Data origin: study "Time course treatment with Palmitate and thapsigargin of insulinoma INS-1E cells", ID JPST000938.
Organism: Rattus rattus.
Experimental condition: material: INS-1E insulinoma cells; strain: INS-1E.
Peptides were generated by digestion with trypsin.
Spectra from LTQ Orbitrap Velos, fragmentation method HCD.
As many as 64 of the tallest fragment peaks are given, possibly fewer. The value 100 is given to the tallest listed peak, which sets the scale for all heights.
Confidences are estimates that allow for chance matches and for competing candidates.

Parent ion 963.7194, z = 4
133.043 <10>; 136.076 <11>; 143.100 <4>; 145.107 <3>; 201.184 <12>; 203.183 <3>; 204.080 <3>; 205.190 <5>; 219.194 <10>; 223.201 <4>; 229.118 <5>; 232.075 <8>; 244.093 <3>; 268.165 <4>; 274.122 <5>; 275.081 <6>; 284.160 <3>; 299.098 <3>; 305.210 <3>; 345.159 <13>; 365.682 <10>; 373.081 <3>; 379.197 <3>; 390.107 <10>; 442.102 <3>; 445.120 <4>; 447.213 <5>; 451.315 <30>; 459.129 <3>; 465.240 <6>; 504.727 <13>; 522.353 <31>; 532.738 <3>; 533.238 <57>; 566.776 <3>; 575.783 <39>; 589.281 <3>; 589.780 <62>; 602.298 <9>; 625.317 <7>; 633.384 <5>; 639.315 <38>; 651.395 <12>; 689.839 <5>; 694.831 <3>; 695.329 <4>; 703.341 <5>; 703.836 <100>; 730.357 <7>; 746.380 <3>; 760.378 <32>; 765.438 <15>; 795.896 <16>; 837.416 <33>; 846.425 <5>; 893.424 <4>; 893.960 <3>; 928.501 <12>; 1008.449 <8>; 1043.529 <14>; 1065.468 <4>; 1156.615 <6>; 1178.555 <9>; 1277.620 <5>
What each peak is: 451.315 y_1, 522.353 y_2, 651.395 y_3, 765.438 y_4, 928.501 y_5, 1043.529 y_6, 1156.615 y_7, 465.240 b_1, 602.298 b_2, 730.357 b_3, 365.682 b_3++, 893.424 b_4, 447.213 b_4++, 1008.449 b_5, 504.727 b_5++, 1065.468 b_6, 533.238 b_6++, 1178.555 b_7, 589.780 b_7++, 1277.620 b_8, 639.315 b_8++, 703.836 b_9++, 760.378 b_10++, 795.896 b_11++, 846.425 b_12++, 633.384 y_3-H2O, 694.831 b_9-H2O++, 837.416 b_12-H2O++, 893.960 b_13-H2O++, 204.080 internal-C[+57.0215]A-CO, 229.118 internal-VE, 232.075 internal-C[+57.0215]A, 244.093 internal-NE, 274.122 internal-IC[+57.0215], 275.081 internal-C[+57.0215]N, 345.159 internal-IC[+57.0215]A, 390.107 internal-C[+57.0215]ND, 133.043 immonium C(cam), 136.076 immonium Y, 305.210 cleaved tag, 695.329 b_9-H2O++ isotope
Sequences that fit:
* [+304.2054]-C[+57.0215]HQYDGLVELATIC[+57.0215]ALC[+57.0215]NDSALDYNEAK[+304.2054] (99%)
Modified residues: an iTRAQ 8-plex tag on the N-terminus, carbamidomethylation on C1, carbamidomethylation on C14, carbamidomethylation on C17 and an iTRAQ 8-plex tag on K28
Formula: C150[13C]14H259N43[15N]2O55S3
Error: +1.5 ppm
Explained intensity: 82%
Bonds covered: 19 of 27
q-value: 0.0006
Measured neutral mass: 3850.848 Da
Residues whose order the peaks leave open: I13-A21